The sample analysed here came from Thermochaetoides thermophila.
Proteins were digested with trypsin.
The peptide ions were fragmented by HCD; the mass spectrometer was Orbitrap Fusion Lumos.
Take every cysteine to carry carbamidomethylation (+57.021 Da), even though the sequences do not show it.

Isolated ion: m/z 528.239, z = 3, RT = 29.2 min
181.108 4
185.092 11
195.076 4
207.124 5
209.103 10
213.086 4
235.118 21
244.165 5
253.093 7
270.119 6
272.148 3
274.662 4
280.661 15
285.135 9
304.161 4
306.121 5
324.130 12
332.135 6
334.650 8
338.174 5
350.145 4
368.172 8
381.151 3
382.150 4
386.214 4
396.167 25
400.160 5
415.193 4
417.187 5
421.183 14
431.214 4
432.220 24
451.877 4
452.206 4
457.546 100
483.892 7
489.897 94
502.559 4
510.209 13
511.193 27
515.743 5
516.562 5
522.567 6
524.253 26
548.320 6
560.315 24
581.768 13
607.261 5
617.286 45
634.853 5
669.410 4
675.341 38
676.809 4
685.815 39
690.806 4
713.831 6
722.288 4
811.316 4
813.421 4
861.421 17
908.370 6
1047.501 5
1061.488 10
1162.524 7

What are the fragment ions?
y2 +ER at 304.161, y3 +Q at 432.220, y4 +K at 560.315, y4 2+ at 280.661, y5 +D at 675.341, y5 2+ at 338.174, y6 +W at 861.421, y6 2+ at 431.214, y7 +W at 1047.501, y7 2+ at 524.253, y8 +D at 1162.524, y8 2+ at 581.768, y9 2+ +A at 617.286, y10 2+ +H at 685.815, y10 3+ at 457.546, y11 3+ +P at 489.897, b2 +DP at 213.086, b3 +H at 350.145, b4 +A at 421.183, b6 +DW at 722.288, b7 +W at 908.370, y3-NH3 at 415.193, y4-NH3 2+ at 272.148, y7-NH3 2+ at 515.743, y10-H2O 2+ at 676.809, b2-H2O at 195.076, b3-H2O at 332.135, a2 at 185.092, precursor-NH3 3+ at 522.567, int HA-CO at 181.108, int PH-CO at 207.124, int HA at 209.103, int PH at 235.118, int HAD at 324.130, int HADW at 510.209, int PHADW at 607.261

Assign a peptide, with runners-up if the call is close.
DPHADWWDKQER
Probability correct: 0.99